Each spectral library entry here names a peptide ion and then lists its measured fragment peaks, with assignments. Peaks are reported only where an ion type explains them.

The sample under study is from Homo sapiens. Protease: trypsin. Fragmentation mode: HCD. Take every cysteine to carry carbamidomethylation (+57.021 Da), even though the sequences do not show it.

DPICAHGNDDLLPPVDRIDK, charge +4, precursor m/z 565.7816
110.071	59	immonium H
129.102	36	y1-H2O+
130.086	45	y1-NH3+
147.113	54	y1+
183.149	70	internal PI-CO
185.092	272	a2+
211.144	35	internal PI
213.087	148	b2+
313.847	30	y8+++
326.171	50	b3+
369.132	27	internal CAH
409.207	24	internal PPVD
421.740	280	y7++
461.263	84	y8-H2O++
470.267	999	y8++
490.698	220	b9++
526.809	29	y9++
531.324	62	y4+
537.025	31	y19++++
537.274	42	y19++++ 13C
539.700	29	b10-NH3++
548.211	297	b10++
604.754	81	b11++
646.353	86	y5+
694.297	24	b6+
696.370	101	internal PVDRID
745.420	116	y6+
824.458	37	y7-H2O+
825.464	38	y7-H2O+ 13C
842.473	689	y7+
921.513	34	y8-H2O+
922.516	35	y8-H2O+ 13C
939.526	563	y8+
980.389	102	b9+
1095.417	243	b10+
1208.498	127	b11+
Conf.: 98%

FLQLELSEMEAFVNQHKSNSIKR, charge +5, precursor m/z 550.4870
120.081	999	immonium F
175.118	376	y1+
189.087	121	internal SE-CO
191.117	377	internal AF-CO
199.071	154	internal SE-H2O
217.081	226	internal SE
219.112	195	internal AF
225.122	78	internal LE-H2O
233.095	191	internal EM-CO
233.164	372	a2+
242.149	142	internal LQ
243.080	109	internal EM-H2O
243.133	117	internal LE
261.090	273	internal EM
261.159	188	b2+
266.160	86	internal HK
303.212	78	y2+
332.127	119	internal MEA
371.192	83	internal QLE
389.217	229	b3+
404.557	120	y10+++
416.752	92	y7++
437.580	214	y11+++
485.280	316	y8++
486.602	369	y12+++
502.302	99	b4+
510.281	393	y13+++
540.305	106	y9-H2O++
540.801	206	y9-NH3++
596.977	121	y15+++
597.818	269	y10-NH3++
606.332	720	y10++
617.371	140	y5+
631.342	206	b5+
647.353	170	y11-NH3++
655.865	853	y11++
704.402	528	y6+
720.885	148	y12-NH3++
729.400	574	y12++
744.429	102	b6+
756.412	102	y13-NH3++
764.918	637	y13++
820.431	111	y14-H2O++
820.934	150	y14-H2O++ 13C
829.435	258	y14++
832.497	257	y7+
894.958	132	y15++
969.557	224	y8+
Conf.: 99%

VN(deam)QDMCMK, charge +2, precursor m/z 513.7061
129.102	999	y1-H2O+
130.086	415	y1-NH3+
133.043	128	immonium C(cam)
147.113	468	y1+
197.093	76	b2-H2O+
215.103	83	b2+
278.154	92	y2+
359.122	116	internal N(deam)QD
438.184	301	y3+
569.225	333	y4+
795.288	127	y6-NH3+
812.308	115	y6+
927.340	648	y7+
Conf.: 99%

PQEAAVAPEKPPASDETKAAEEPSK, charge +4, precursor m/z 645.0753
102.056	47	immonium E
129.103	664	y1-H2O+
147.113	191	y1+
198.124	65	a2+
226.120	492	b2+
227.103	161	internal PE
234.145	45	y2+
272.125	121	internal EAA
331.200	377	y3+
355.161	191	b3+
355.200	246	internal PEK
426.194	96	b4+
430.230	48	y8++
460.236	46	y4+
468.208	55	internal PPASD
480.207	51	b5-NH3+
480.752	157	y9++
497.237	237	b5+
519.589	480	y15+++
536.269	112	y10-H2O++
562.285	48	y16+++
596.307	204	b6+
637.298	315	y12-H2O++
637.652	229	y18+++
660.327	59	y6+
661.321	53	y19+++
667.337	154	b7+
730.350	239	y14++
731.362	291	y7+
769.865	51	y15-H2O++
778.879	999	y15++
784.711	135	y23+++
827.406	48	y24+++
842.924	65	y16++
893.427	49	b9+
955.979	271	y18++
991.487	134	y19++
1556.723	102	y15+
Conf.: 99%